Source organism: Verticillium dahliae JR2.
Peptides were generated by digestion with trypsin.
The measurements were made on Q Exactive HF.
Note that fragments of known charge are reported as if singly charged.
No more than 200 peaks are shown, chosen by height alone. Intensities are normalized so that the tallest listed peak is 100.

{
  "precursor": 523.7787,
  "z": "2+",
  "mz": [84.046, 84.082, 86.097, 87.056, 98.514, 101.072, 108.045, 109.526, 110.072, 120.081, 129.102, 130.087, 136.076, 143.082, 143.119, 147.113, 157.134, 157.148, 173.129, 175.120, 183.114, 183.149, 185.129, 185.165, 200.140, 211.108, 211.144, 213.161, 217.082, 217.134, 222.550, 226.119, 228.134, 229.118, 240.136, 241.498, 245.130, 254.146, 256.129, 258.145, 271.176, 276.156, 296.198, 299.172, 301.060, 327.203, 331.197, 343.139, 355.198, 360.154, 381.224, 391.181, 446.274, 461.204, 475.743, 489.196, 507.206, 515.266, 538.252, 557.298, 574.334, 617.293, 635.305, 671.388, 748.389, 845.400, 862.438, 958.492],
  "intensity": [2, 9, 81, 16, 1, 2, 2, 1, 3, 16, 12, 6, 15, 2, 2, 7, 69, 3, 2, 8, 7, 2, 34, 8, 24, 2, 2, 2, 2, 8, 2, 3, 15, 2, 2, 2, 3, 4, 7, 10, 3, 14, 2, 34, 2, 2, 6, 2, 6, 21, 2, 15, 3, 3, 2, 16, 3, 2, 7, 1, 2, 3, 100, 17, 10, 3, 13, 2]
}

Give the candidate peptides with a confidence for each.
1. ALNIPFDEK (near certain)

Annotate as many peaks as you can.
84.046 (immonium E-H2O), 84.082 (immonium K-NH3), 86.097 (immonium L/I), 87.056 (immonium N), 120.081 (immonium F), 129.102 (y1-H2O), 130.087 (y1-NH3), 147.113 (y1), 157.134 (a2), 183.149 (internal IP-CO), 185.129 (b2), 200.140 (internal LN-CO), 211.144 (internal IP), 217.134 (internal PF-CO), 228.134 (internal LN), 245.130 (internal PF), 258.145 (y2-H2O), 271.176 (a3), 276.156 (y2), 299.172 (b3), 360.154 (internal PFD), 391.181 (y3), 489.196 (internal PFDE), 515.266 (parent-NH3++), 538.252 (y4), 617.293 (y5-H2O), 635.305 (y5), 748.389 (y6), 845.400 (y7-NH3), 862.438 (y7), 958.492 (y8-NH3)

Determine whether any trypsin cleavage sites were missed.
No, none.

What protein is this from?
GST N-terminal domain-containing protein (BJF96_g5216, A0A2J8FPP6), residues 24 to 32.